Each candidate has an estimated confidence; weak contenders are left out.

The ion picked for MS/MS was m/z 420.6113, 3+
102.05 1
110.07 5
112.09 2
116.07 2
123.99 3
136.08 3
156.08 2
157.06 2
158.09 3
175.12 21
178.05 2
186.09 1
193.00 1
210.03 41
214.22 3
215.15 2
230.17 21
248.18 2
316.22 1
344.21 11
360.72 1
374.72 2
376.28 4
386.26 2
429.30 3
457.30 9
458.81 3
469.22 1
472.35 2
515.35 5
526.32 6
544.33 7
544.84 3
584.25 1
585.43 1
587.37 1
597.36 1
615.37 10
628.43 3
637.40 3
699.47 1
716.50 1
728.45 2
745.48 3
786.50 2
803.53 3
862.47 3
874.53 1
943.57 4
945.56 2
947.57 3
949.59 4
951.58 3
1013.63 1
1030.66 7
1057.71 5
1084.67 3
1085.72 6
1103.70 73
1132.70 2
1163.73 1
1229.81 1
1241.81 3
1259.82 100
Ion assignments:
175.12,y1
716.50,y4
803.53,y5
458.81,y6 2+
344.21,b1
457.30,b2
544.33,b3
615.37,b4
728.45,b5
1085.72,b6
158.09,y1-NH3
515.35,y2-NH3
628.43,y3-NH3
699.47,y4-NH3
786.50,y5-NH3
526.32,b3-H2O
597.36,b4-H2O
316.22,a1
429.30,a2
587.37,a4
1057.71,a6
1259.82,p
112.09,R-NH3 immonium
230.17,tag ion
Proposed peptides:
1. [TMT6plex]-NISALK[TMT6plex]R (confidence 0.99)
Calculated monoisotopic mass: 1258.8127 Da
Mass error: -0.5 ppm
Share of listed intensity explained: 53%
Bond coverage: 6 of 6
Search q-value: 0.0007
Source protein: TBC1 domain family member 9B (TBC1D9B, Q66K14)
Residues: 273-279
Measured neutral mass: 1258.812 Da
Stretches of unproven order: none

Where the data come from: Species sampled: Homo sapiens. Conditions of this sample: material: esophageal biopsy; multiplexed: Barrett's esophagus, paired adjacent normal and non-Barrett's control biopsies. The sample was digested using trypsin. Data acquired on Q Exactive HF-X. Processing: isotope clusters collapsed and converted to charge 1; other peaks left as measured.